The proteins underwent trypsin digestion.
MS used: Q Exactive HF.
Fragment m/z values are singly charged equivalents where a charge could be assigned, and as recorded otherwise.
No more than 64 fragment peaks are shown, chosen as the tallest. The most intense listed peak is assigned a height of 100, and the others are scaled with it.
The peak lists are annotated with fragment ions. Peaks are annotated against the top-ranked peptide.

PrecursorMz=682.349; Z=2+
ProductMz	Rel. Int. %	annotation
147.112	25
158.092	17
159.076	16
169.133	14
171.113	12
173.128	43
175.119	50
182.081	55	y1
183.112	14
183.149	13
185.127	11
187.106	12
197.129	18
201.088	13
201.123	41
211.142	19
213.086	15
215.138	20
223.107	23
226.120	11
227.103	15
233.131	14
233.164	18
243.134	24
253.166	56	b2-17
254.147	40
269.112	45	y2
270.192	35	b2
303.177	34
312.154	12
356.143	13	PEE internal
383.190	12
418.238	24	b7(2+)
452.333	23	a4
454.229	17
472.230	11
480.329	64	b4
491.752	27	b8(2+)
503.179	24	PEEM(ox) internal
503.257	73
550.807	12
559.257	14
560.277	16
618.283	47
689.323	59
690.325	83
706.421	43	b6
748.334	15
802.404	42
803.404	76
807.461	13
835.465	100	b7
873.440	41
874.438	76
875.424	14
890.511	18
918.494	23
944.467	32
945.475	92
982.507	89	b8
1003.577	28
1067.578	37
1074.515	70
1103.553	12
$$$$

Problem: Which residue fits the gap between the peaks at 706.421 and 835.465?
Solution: The spacing of 129.044 matches glutamate (E), whose residue mass is 129.043.

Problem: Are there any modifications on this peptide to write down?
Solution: Yes. Modification entry: oxidation on M8.

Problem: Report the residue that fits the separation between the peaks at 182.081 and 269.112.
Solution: The residue mass of serine (S) is 87.032, which matches the gap of 87.031.

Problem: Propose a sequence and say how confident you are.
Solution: IRPLPEEM(ox)LSY - 99%

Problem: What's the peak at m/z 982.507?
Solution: m/z 982.507 is b8: the first 8 residues (IRPLPEEM), charge 1+.